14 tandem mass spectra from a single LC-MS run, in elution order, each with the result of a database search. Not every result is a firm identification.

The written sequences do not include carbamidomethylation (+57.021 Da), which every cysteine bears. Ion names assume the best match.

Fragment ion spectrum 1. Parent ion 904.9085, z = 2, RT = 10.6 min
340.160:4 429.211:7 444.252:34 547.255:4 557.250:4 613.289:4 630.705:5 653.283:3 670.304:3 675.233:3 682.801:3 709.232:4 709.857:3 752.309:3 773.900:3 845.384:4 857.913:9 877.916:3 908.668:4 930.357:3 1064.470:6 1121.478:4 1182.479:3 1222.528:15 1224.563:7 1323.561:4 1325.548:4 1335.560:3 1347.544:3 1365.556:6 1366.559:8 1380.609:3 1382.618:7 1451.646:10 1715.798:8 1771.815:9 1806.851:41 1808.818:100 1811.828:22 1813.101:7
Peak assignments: {"y4": 444.252, "y10": 1064.470, "y11 +G": 1121.478, "y12 +T": 1222.528, "y13 +T": 1323.561, "y14 +G": 1380.609, "y15 +A": 1451.646, "b5": 429.211, "b15": 1365.556, "y7-H2O": 845.384, "y13-H2O²⁺": 653.283, "b4-H2O": 340.160, "b8-H2O": 670.304, "b15-H2O": 1347.544, "prec": 1808.818, "b15 M+1": 1366.559}
Proposed peptides:
- ANTAAGTTGGGSCCVPTAR: 0.90

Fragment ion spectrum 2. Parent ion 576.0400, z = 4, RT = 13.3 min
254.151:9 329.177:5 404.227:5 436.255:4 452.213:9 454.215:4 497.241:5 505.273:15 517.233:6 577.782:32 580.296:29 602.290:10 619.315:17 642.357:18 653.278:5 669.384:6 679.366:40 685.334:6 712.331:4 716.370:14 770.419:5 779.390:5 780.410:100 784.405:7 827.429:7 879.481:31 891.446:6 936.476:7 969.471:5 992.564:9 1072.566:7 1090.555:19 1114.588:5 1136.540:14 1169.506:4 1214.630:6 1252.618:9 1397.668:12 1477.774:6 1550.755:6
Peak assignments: {"y4": 404.227, "y5 +T": 505.273, "y6 +N": 619.315, "y7 +P": 716.370, "y6-NH3": 602.290, "b17-NH3²⁺": 969.471}
Proposed peptides:
- FWKDNLQHKDSSVPNTGTAR: 0.90

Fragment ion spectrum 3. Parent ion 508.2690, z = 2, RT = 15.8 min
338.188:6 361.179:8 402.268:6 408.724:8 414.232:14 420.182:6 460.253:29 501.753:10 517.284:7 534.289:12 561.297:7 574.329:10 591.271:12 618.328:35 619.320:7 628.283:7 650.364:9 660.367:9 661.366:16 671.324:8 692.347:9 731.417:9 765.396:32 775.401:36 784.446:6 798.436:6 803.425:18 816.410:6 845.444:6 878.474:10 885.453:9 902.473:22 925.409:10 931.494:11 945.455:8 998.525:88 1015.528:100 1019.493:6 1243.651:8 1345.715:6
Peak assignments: {"y4": 460.253, "y5 +T": 561.297, "y6 +G": 618.328, "b7": 671.324, "prec": 1015.528}
Proposed peptides:
- RPGSGTDGLR: 0.90

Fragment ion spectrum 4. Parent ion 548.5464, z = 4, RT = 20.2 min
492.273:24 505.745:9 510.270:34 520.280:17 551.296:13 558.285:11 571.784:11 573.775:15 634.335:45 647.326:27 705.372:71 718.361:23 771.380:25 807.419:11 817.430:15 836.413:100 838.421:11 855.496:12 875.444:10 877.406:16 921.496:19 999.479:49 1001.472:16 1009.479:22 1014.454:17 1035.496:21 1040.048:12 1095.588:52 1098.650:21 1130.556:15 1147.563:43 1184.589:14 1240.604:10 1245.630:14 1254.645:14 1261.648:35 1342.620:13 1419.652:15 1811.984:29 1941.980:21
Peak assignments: {"y4": 510.270, "y5 +H": 647.326, "y6 +A": 718.361, "y7 +V": 817.430, "y16": 1811.984, "b11": 1261.648, "b10-H2O": 1130.556}
Proposed peptides:
- LHEVGRTEPELLVAHAYTR: 0.90

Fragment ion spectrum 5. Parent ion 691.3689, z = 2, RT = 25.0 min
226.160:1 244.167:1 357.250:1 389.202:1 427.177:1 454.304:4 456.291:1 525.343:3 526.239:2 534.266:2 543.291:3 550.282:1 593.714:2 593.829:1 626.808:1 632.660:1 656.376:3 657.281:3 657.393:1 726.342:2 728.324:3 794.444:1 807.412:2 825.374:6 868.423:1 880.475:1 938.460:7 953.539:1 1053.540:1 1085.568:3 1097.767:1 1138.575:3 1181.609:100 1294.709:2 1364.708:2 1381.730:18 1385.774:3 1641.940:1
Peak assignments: {"y2 +PK": 244.167, "y3 +L": 357.250, "y4 +P": 454.304, "y5 +A": 525.343, "y6 +M": 656.376, "y8 +SH": 880.475, "y11 +PGF": 1181.609, "y12 +L": 1294.709, "b11": 1138.575, "y10-NH3²⁺": 534.266, "prec": 1381.730, "internal SHMA": 427.177, "internal PGFSH": 526.239, "internal PGFSHM": 657.281}
Proposed peptides:
- SLPGFSHMAPLPK: 0.99

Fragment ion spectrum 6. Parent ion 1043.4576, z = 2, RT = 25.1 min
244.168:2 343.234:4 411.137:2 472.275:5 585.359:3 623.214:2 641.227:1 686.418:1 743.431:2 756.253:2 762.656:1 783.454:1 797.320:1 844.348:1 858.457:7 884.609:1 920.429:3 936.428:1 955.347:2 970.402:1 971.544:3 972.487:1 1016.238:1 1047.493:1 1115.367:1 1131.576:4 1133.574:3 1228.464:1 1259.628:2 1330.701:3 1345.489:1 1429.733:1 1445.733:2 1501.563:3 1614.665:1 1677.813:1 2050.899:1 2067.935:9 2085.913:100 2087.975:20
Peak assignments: {"y2 +PK": 244.168, "y3 +V": 343.234, "y4 +E": 472.275, "y5 +I": 585.359, "y6 +T": 686.418, "y7 +G": 743.431, "y8 +D": 858.457, "y9 +I": 971.544, "y10 +C": 1131.576, "y11 +Q": 1259.628, "b3 +CSY": 411.137, "b5 +TE": 641.227, "b6 +D": 756.253, "b8 +AQ": 955.347, "b9 +C": 1115.367, "b10 +I": 1228.464, "b13 +DGT": 1501.563, "b14 +I": 1614.665, "b5-H2O": 623.214, "prec": 2085.913}
Proposed peptides:
- CSYTEDAQCIDGTIEVPK: 0.99

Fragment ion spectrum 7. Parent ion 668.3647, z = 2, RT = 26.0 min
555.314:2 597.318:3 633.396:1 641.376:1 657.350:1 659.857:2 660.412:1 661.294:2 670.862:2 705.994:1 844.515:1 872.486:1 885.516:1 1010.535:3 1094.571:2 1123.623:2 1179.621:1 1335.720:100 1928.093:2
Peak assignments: {"y9": 1094.571, "y10²⁺ +V": 597.318, "b6": 555.314, "prec-NH3²⁺": 659.857, "prec": 1335.720}
Proposed peptides:
- AAVLEAMTAFRR: 0.90

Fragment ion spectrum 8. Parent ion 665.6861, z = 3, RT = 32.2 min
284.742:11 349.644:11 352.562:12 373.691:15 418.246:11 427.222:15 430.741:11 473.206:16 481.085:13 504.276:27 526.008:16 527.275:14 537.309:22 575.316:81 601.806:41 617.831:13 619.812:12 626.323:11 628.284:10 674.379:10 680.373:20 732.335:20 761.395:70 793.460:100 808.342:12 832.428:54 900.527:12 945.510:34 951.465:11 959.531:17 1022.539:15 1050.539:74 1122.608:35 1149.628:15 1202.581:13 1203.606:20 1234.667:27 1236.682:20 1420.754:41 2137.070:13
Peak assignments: {"y5": 504.276, "y6 +A": 575.316, "y7 +W": 761.395, "y8 +A": 832.428, "y9 +L": 945.510, "y11 +PC": 1202.581, "y11²⁺": 601.806, "b7": 680.373, "b8 +L": 793.460, "b10 +PC": 1050.539, "b12 +LA": 1234.667, "b12²⁺": 617.831, "b13 +W": 1420.754, "a10": 1022.539}
Proposed peptides:
- LAVTTHGLPCLAWASAQAK: 0.90

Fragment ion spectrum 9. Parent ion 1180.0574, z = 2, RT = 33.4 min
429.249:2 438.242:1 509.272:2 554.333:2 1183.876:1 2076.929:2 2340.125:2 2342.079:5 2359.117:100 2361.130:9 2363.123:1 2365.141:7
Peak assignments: {"y3 +YQK": 438.242, "y4 +A": 509.272, "b7": 554.333, "prec": 2359.117}
Proposed peptides:
- GLLGGGVSVEDCCLNTAFAYQK: 0.60

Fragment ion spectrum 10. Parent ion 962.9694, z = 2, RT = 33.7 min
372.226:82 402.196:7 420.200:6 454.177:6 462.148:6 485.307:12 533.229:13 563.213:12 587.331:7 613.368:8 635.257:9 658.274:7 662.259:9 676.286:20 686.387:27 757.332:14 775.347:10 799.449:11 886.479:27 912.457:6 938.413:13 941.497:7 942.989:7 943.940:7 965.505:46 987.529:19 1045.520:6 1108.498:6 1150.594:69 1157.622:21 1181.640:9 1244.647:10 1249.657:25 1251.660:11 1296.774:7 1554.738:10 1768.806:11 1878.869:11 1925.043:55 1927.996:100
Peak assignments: {"y3 +PQK": 372.226, "y4 +I": 485.307, "y5 +Q": 613.368, "y6 +W": 799.449, "y7 +S": 886.479, "y8 +T": 987.529, "y9 +Y": 1150.594, "y10 +V": 1249.657, "b5": 676.286, "b6 +V": 775.347, "b7 +Y": 938.413, "b5-H2O": 658.274, "b6-H2O": 757.332}
Proposed peptides:
- ELCCLVYTSWQIPQK: 0.99

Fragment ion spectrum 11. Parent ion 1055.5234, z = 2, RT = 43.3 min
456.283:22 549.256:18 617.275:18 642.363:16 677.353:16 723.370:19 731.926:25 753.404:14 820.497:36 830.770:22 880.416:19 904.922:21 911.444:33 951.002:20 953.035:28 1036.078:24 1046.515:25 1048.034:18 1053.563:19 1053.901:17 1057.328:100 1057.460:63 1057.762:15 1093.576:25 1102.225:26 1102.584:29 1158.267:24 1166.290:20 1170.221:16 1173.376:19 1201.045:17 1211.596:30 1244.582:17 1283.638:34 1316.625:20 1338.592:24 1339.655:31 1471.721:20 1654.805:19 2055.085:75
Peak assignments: {"y5": 723.370, "y9": 1211.596, "y11 +GA": 1339.655, "b4": 456.283, "b5 +W": 642.363, "b6-H2O": 753.404, "prec-H2O²⁺": 1046.515}
Proposed peptides:
- IQLTWEGASQSWYNLWK: 0.90

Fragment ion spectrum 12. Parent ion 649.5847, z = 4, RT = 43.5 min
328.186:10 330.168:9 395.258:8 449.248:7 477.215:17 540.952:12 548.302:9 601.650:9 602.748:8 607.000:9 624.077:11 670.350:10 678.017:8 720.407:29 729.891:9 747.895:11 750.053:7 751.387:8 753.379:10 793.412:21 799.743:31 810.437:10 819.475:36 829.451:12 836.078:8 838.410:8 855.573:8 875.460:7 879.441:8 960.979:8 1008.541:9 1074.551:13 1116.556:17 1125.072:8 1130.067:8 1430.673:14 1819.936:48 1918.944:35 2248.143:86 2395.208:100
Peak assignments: {"y6": 720.407, "y7 +V": 819.475, "y9 +HC": 1116.556, "y13²⁺": 810.437, "y15 +AE": 1819.936, "y17³⁺ +LV": 678.017, "y19 +TD": 2248.143, "y19³⁺": 750.053, "y20 +F": 2395.208, "b4": 449.248, "b8-H2O": 829.451, "internal DLV": 328.186, "internal TDL": 330.168}
Proposed peptides:
- SLFTDLVAEKDLFHCVSFTLPR: 0.90

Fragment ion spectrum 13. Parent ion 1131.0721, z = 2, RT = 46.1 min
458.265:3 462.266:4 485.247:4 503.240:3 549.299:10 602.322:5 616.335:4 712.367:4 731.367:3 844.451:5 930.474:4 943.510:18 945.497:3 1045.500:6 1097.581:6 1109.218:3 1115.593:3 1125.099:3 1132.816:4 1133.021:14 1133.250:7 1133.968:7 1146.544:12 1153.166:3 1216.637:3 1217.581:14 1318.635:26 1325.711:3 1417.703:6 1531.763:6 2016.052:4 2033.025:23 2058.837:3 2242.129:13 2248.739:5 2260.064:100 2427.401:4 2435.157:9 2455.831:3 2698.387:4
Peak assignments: {"y4": 462.266, "y5 +S": 549.299, "y6 +Y": 712.367, "y8 +FA": 930.474, "y9 +D": 1045.500, "y10 +T": 1146.544, "y11 +A": 1217.581, "y12 +T": 1318.635, "y13 +V": 1417.703, "y18": 2033.025, "b5": 602.322, "b6 +E": 731.367, "b7 +L": 844.451, "b8 +V": 943.510, "b10 +TA": 1115.593, "b11 +T": 1216.637, "b10-H2O": 1097.581, "b14-H2O": 1531.763, "internal PLYEL": 616.335}
Proposed peptides:
- VEPLYELVTATDFAYSSTVR: 0.99

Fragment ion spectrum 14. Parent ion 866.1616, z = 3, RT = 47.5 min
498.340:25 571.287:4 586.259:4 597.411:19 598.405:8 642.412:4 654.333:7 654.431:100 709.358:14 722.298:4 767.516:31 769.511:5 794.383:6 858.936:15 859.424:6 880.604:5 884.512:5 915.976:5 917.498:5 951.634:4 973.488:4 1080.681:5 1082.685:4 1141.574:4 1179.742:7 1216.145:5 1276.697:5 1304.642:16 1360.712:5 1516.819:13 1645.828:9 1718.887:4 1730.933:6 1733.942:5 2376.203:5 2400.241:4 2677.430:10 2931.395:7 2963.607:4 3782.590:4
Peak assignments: {"y4": 498.340, "y5 +V": 597.411, "y6 +G": 654.431, "y7 +L": 767.516, "y8 +L": 880.604, "y9 +A": 951.634, "y10 +E": 1080.681, "y11 +V": 1179.742, "b10": 1141.574, "b10²⁺": 571.287, "b11 +Y": 1304.642, "b12²⁺ +I": 709.358, "b14 +VE": 1645.828, "b15²⁺ +A": 858.936}
Proposed peptides:
- IRLPDDCTIGYIVEALLGVPLIR: 0.90

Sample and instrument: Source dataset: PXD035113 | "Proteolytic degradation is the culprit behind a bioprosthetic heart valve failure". The sample material stems from Homo sapiens. The digesting enzyme was trypsin. Acquisition was done on maXis.